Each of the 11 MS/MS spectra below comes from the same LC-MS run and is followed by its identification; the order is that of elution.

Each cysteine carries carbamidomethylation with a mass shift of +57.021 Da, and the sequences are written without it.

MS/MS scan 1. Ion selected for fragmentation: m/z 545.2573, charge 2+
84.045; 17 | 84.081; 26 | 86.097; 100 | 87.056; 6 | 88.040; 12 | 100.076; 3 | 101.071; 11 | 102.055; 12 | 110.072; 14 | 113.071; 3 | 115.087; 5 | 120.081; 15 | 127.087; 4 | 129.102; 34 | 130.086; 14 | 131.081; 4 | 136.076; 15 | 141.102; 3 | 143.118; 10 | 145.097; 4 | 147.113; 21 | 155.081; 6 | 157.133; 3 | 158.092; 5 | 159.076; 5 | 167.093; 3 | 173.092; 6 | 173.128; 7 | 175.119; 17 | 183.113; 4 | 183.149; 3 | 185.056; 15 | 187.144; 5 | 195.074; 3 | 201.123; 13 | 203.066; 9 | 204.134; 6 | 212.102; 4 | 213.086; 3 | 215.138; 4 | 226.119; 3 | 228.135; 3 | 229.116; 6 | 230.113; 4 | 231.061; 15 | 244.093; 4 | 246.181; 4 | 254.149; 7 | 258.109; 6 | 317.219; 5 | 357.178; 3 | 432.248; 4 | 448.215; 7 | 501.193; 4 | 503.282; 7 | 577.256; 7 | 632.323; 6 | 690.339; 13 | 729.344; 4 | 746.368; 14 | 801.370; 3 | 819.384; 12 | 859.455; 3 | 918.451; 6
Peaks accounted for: 84.045 = Imm-E-H2O, 84.081 = Imm-K-NH3, 86.097 = Imm-L/I, 87.056 = Imm-N, 88.040 = a1+, 102.055 = Imm-E, 129.102 = y1-H2O+, 130.086 = y1-NH3+, 147.113 = y1+, 203.066 = a2+, 231.061 = b2+, 246.181 = y2+, 258.109 = internal ADA, 317.219 = y3+, 357.178 = internal LNE, 432.248 = y4+, 503.282 = y5+, 632.323 = y6+, 729.344 = y7-NH3+, 746.368 = y7+, 859.455 = y8+
Call: DDLNEADAVK (very strong, 99%)
Molecular formula: C44H72N12O20

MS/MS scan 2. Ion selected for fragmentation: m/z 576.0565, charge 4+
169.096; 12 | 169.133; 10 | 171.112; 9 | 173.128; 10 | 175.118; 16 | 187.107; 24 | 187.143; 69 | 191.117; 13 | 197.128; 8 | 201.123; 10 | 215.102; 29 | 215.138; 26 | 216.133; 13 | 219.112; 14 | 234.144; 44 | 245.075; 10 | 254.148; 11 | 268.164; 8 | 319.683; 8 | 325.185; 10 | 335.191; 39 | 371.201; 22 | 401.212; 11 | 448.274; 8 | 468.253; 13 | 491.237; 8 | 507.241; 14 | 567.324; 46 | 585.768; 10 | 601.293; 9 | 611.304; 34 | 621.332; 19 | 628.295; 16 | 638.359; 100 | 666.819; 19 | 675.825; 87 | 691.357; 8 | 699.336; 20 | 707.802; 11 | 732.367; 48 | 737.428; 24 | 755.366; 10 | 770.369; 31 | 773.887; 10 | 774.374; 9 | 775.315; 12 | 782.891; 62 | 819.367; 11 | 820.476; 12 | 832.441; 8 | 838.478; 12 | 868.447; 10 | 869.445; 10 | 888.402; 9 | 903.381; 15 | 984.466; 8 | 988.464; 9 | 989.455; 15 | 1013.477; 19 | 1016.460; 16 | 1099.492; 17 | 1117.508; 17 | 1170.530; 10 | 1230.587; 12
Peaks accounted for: 169.133 = internal PV-CO, 171.112 = internal VA, 173.128 = internal VT-CO, 187.143 = internal TI-CO, 197.128 = internal PV, 201.123 = internal VT, 215.138 = internal TI, 216.133 = y2-H2O+, 234.144 = y2+, 254.148 = internal GPV, 268.164 = internal PVA, 319.683 = b7++, 325.185 = internal AGPV, 335.191 = y3+, 371.201 = b4+, 448.274 = y4+, 468.253 = b5+, 567.324 = b6+, 611.304 = y12++, 621.332 = b7-NH3+, 638.359 = b7+, 666.819 = y13-H2O++, 675.825 = y13++, 691.357 = y7+, 732.367 = y14++, 737.428 = b8+, 773.887 = y15-H2O++, 774.374 = y15-NH3++, 782.891 = y15++, 838.478 = b9+
Call: KNAGPVAVTIETTRGDDGALTSK (very strong, 99%)
Molecular formula: C96H165N29O36
Probably mixed in: VDVDEADDVAAHCGVR/3 at m/z 576.59, with 175.118 = y1+, 215.102 = b2+, 491.237 = y4+, 628.295 = y5+, 699.336 = y6+, 770.369 = y7+, 984.466 = y9+, 1099.492 = y10+, 1170.530 = y11+

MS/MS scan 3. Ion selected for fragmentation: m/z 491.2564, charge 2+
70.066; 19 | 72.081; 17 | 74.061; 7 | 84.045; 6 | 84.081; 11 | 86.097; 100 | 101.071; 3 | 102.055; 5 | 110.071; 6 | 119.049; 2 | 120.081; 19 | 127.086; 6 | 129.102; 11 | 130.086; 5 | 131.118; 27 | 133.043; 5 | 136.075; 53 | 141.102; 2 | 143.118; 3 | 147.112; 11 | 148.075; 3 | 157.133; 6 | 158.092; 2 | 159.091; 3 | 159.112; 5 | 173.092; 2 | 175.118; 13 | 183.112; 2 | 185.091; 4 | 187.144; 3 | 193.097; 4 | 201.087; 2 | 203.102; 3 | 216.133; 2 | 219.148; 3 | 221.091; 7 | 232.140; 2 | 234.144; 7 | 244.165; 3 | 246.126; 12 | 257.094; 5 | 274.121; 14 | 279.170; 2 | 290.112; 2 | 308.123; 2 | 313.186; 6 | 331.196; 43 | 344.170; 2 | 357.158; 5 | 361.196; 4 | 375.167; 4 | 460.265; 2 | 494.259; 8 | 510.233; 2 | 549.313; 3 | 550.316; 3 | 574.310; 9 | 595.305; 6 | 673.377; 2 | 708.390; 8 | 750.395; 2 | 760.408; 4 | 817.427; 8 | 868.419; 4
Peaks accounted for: 70.066 = Imm-P, 74.061 = Imm-T, 84.081 = Imm-K-NH3, 86.097 = Imm-L/I, 129.102 = y1-H2O+, 130.086 = y1-NH3+, 133.043 = Imm-C(cam), 136.075 = Imm-Y, 147.112 = y1+, 185.091 = internal PS, 216.133 = y2-H2O+, 234.144 = y2+, 246.126 = a2+, 274.121 = b2+, 313.186 = y3-H2O+, 331.196 = y3+, 357.158 = internal CLT-H2O, 375.167 = internal CLT, 494.259 = y4+, 595.305 = y5+, 708.390 = y6+, 868.419 = y7+
Call: LCLTYPSK (very strong, 99%)
Molecular formula: C44H72N10O13S

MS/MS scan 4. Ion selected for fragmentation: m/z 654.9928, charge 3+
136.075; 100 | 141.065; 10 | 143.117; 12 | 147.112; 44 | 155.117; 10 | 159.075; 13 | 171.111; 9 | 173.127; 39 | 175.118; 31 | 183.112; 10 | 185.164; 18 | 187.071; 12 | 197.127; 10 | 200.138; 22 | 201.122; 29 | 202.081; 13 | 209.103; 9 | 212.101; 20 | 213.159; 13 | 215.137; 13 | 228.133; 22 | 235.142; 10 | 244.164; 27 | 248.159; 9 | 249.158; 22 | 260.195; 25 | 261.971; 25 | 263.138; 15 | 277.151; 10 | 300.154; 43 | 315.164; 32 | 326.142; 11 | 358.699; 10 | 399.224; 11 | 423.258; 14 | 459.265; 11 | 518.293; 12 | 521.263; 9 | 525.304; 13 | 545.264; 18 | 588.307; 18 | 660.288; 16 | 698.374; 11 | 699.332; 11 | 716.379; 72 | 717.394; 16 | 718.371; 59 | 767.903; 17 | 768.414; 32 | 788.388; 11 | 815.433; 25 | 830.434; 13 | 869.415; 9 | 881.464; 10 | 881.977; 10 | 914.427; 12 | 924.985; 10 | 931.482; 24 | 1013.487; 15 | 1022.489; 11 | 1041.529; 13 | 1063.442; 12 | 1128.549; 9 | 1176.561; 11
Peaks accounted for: 136.075 = Imm-Y, 147.112 = y1+, 159.075 = a2+, 187.071 = b2+, 248.159 = y2+, 300.154 = b3+, 315.164 = internal AAAT, 326.142 = internal PNN, 358.699 = y8++, 399.224 = b4+, 518.293 = y6+, 521.263 = y11++, 698.374 = y8-H2O+, 830.434 = y9+, 1041.529 = y11+, 1128.549 = y12+
Call: ADIVYLCSPNNPTGAAATK (very strong, 99%)
Molecular formula: C84H135N23O29S

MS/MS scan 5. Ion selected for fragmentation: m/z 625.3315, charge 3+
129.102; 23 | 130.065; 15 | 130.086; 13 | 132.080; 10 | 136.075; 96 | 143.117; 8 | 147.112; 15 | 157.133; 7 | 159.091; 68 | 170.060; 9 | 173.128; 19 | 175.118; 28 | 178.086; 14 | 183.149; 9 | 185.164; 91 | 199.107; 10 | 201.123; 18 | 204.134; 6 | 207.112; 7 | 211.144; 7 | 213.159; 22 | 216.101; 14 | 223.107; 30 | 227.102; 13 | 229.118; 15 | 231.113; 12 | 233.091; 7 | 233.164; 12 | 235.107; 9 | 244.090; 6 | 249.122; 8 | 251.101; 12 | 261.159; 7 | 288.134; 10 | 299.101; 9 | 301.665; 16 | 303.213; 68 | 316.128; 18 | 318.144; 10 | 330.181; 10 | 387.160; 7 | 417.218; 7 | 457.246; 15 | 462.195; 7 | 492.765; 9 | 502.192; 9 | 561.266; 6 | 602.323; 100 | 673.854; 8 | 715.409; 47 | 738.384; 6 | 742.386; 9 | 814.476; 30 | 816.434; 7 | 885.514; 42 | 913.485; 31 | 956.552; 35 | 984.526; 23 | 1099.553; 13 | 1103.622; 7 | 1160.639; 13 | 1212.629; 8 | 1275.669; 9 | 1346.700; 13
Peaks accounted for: 159.091 = Imm-W, 175.118 = y1+, 183.149 = internal LP-CO, 185.164 = a2+, 211.144 = internal LP, 213.159 = b2+, 244.090 = internal ADG, 288.134 = internal WE-CO, 301.665 = y5++, 303.213 = y2+, 316.128 = internal WE, 502.192 = internal WEAD, 602.323 = y5+, 673.854 = y13++, 715.409 = y6+, 814.476 = y7+, 885.514 = y8+, 956.552 = y9+, 1103.622 = y10+, 1160.639 = y11+, 1275.669 = y12+, 1346.700 = y13+
Call: LVWEADGFAAVLPSDKR (very strong, 99%)
Molecular formula: C86H132N22O25

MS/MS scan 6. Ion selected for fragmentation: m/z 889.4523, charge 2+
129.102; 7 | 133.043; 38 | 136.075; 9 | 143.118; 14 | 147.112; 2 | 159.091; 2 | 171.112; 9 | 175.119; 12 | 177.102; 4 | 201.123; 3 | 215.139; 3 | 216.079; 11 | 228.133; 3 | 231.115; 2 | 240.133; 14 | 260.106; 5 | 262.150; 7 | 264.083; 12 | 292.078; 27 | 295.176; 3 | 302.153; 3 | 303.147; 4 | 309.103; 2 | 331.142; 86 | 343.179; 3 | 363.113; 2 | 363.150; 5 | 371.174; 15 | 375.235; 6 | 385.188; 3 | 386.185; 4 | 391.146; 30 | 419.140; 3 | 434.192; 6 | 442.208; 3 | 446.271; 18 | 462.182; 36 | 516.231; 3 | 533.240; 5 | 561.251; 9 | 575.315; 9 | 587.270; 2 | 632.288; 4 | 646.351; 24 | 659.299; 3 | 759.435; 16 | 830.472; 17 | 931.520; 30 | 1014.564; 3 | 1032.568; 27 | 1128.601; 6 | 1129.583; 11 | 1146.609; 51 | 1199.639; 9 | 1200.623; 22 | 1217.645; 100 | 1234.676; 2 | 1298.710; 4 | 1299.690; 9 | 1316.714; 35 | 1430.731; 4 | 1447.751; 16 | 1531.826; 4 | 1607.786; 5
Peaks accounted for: 133.043 = Imm-C(cam), 143.118 = a2+, 171.112 = b2+, 175.119 = y1+, 201.123 = internal LS, 231.115 = internal MV, 260.106 = internal VC, 262.150 = y2+, 264.083 = internal CM-CO, 292.078 = internal CM, 302.153 = internal MVA, 303.147 = a3+, 331.142 = b3+, 375.235 = y3+, 391.146 = internal VCM, 446.271 = y4+, 462.182 = b4+, 561.251 = b5+, 575.315 = y5+, 632.288 = b6+, 646.351 = y6+, 759.435 = y7+, 830.472 = y8+, 931.520 = y9+, 1014.564 = y10-H2O+, 1032.568 = y10+, 1128.601 = y11-H2O+, 1129.583 = y11-NH3+, 1146.609 = y11+, 1199.639 = y12-H2O+, 1200.623 = y12-NH3+, 1217.645 = y12+, 1298.710 = y13-H2O+, 1299.690 = y13-NH3+, 1316.714 = y13+, 1430.731 = y14-NH3+, 1447.751 = y14+, 1607.786 = y15+
Call: AVCMVANTTAIAEALSR (very strong, 99%)
Molecular formula: C73H128N22O25S2

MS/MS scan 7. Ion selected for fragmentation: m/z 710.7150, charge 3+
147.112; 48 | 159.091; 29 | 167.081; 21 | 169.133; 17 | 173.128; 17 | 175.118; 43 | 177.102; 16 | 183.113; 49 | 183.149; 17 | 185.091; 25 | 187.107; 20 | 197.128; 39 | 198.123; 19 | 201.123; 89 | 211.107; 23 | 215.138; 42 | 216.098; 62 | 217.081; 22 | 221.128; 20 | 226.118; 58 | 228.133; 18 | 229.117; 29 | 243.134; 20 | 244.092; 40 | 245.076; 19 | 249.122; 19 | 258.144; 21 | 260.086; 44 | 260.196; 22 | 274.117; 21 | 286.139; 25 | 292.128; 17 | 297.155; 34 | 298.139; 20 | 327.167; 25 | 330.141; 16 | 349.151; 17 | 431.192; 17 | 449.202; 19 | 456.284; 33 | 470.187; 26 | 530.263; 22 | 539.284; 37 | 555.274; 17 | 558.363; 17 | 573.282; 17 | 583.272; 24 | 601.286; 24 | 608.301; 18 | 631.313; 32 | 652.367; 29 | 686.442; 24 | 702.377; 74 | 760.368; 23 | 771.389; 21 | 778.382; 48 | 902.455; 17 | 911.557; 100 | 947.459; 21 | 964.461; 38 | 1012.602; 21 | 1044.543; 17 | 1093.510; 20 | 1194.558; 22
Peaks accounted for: 147.112 = y1+, 201.123 = a2+, 211.107 = b2-H2O+, 229.117 = b2+, 260.086 = internal SDG, 260.196 = y2+, 286.139 = internal DGI, 297.155 = internal PQA, 298.139 = b3-H2O+, 327.167 = internal TPQ, 449.202 = internal PSYT, 456.284 = y8++, 470.187 = b5-H2O+, 539.284 = internal PQALE, 583.272 = b6-H2O+, 601.286 = b6+, 652.367 = internal PQALEI, 686.442 = y6+, 771.389 = b8+, 911.557 = y8+, 1012.602 = y9+
Call: EVSDGIVAPSYTPQALEILK (strong, 90%)
Molecular formula: C96H156N22O32

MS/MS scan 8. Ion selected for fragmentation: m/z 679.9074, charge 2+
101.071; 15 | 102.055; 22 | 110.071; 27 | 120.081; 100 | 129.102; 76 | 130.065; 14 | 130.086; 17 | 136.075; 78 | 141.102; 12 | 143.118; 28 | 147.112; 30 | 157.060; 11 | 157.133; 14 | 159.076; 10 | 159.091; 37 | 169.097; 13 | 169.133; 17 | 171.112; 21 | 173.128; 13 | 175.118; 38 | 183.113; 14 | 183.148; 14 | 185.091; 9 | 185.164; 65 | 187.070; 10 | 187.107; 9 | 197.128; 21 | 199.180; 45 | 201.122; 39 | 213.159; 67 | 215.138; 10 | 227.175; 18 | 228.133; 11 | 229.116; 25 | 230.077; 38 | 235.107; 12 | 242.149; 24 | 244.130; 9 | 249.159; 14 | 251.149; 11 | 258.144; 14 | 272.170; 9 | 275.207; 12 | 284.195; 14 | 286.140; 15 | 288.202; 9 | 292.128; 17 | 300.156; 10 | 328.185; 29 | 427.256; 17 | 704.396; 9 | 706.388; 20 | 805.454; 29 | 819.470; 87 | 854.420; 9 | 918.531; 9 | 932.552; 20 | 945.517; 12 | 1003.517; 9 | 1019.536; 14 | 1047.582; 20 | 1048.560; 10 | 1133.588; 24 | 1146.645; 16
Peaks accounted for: 136.075 = Imm-Y, 175.118 = y1+, 185.164 = a2+, 213.159 = b2+, 288.202 = y2+, 328.185 = internal LVD, 427.256 = b4+, 819.470 = y7+, 932.552 = y8+, 1047.582 = y9+, 1146.645 = y10+
Call: VLVDIPASYLLR (very strong, 99%)
Molecular formula: C64H107N15O17
Probably mixed in: IHGLGLDVLVSEVQNTTLK/3 at m/z 679.39, with 147.112 = y1+, 251.149 = b2+, 704.396 = y6+, 706.388 = b7+, 805.454 = b8+, 918.531 = b9+, 1019.536 = y9+

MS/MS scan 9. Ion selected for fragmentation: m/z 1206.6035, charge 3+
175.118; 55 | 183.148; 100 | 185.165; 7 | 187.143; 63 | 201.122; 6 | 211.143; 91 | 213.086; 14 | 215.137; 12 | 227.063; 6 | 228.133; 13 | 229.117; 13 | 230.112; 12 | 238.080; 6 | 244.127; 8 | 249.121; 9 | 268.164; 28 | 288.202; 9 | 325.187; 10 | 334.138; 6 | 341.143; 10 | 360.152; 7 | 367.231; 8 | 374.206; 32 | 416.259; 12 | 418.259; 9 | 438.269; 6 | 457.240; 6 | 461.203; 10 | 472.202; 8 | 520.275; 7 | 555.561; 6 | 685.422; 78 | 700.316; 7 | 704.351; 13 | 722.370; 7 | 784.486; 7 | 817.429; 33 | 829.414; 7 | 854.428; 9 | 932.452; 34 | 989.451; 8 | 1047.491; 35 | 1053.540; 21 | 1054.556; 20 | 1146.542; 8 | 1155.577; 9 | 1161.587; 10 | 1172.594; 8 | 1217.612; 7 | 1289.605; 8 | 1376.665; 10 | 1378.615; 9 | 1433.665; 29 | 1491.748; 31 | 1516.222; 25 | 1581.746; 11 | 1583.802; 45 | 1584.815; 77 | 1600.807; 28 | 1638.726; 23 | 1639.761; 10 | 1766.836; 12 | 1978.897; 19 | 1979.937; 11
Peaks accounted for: 175.118 = y1+, 187.143 = a2+, 215.137 = b2+, 268.164 = internal PGI, 288.202 = y2+, 341.143 = internal PDQ, 367.231 = internal PGIV, 374.206 = internal PIY, 416.259 = y3+, 472.202 = internal ENDL, 704.351 = y5+, 817.429 = y6+, 932.452 = y7+, 989.451 = y17++, 1047.491 = y8+, 1289.605 = y10+, 1376.665 = y11+, 1433.665 = y12+
Call: TIPIYPGIVKENDLSPDQGFGSEIDDLCQQIR (strong, 90%)
Molecular formula: C158H249N41O54S

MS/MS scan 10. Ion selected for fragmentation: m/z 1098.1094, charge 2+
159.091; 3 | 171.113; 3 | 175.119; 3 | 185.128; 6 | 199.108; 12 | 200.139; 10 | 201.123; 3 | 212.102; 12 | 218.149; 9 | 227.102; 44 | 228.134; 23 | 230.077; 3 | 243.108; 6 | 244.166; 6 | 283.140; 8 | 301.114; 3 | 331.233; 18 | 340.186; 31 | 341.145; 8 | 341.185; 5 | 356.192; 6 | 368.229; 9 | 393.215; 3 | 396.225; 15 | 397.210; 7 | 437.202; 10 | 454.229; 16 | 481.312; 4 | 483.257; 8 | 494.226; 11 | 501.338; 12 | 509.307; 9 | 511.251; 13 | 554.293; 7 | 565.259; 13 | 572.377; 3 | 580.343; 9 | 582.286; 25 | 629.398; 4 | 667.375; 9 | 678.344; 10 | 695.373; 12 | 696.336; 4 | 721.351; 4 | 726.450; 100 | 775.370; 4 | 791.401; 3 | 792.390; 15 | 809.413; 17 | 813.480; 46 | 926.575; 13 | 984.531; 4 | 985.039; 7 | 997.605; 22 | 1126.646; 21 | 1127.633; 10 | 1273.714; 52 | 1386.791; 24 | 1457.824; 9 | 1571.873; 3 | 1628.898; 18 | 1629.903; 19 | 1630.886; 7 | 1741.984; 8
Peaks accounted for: 171.113 = internal LG, 185.128 = internal AI, 199.108 = internal PE-CO, 200.139 = a2+, 201.123 = y2-NH3+, 212.102 = internal NP, 218.149 = y2+, 227.102 = internal PE, 228.134 = b2+, 243.108 = internal GNA, 283.140 = internal PGAG, 331.233 = y3+, 340.186 = internal PEL, 341.145 = internal NPE, 356.192 = internal LGNA, 396.225 = internal PGAGI, 397.210 = internal PELG, 437.202 = b4-NH3+, 454.229 = b4+, 501.338 = y5+, 509.307 = internal PGAGIL, 511.251 = internal PELGN, 572.377 = y6+, 582.286 = internal PELGNA, 629.398 = y7+, 721.351 = b7-NH3+, 726.450 = y8+, 791.401 = b8-H2O+, 792.390 = b8-NH3+, 809.413 = b8+, 813.480 = y9+, 926.575 = y10+, 984.531 = y20++, 985.039 = y20++ isotope, 997.605 = y11+, 1126.646 = y12+, 1273.714 = y13+, 1386.791 = y14+, 1457.824 = y15+, 1571.873 = y16+, 1628.898 = y17+, 1629.903 = y17+ isotope, 1741.984 = y18+
Call: INPELGNAIFEALSPGAGILAK (very strong, 99%)
Molecular formula: C100H163N25O30

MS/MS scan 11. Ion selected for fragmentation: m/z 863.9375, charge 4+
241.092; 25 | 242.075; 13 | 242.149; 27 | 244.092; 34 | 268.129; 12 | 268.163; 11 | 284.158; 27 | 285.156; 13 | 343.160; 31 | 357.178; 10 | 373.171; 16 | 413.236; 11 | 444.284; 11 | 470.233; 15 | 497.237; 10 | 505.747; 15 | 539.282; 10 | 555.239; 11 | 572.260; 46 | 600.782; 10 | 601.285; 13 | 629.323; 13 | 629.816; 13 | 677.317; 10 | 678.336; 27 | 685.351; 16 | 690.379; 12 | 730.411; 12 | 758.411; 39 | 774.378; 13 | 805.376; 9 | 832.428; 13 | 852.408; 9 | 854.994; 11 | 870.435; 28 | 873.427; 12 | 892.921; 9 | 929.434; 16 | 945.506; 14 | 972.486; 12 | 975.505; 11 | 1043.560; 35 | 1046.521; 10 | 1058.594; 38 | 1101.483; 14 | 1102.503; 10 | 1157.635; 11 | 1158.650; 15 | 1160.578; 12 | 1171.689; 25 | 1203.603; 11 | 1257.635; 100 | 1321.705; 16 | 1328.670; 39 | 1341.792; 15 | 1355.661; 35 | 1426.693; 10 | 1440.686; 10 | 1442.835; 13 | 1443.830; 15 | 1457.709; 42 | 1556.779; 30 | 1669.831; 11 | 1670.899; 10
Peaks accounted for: 242.149 = internal AVA, 343.160 = internal DQV, 357.178 = internal AAVD, 413.236 = internal LVEA, 555.239 = b5-NH3+, 572.260 = b5+, 629.323 = y10++, 685.351 = b6+, 758.411 = y5+, 852.408 = b8-H2O+, 870.435 = b8+, 873.427 = y6+, 1101.483 = b10+, 1160.578 = y9+, 1203.603 = y22-NH3++, 1257.635 = y10+, 1328.670 = y11+, 1440.686 = y12-NH3+, 1457.709 = y12+, 1556.779 = y13+
Call: QTDQVLNACAVAAVDQVLVEAPSTVDWHFLR (strong, 90%)
Molecular formula: C152H238N42O48S

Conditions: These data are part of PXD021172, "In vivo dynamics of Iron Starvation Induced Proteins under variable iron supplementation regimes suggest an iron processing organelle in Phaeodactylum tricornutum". Organism: Phaeodactylum tricornutum. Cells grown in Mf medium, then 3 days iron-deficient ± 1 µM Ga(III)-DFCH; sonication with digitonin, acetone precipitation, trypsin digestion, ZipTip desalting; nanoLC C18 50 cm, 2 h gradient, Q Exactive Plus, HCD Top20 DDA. The sample: material: cells. Protein digestion was performed with trypsin. Mass spectrometer used: Q Exactive Plus.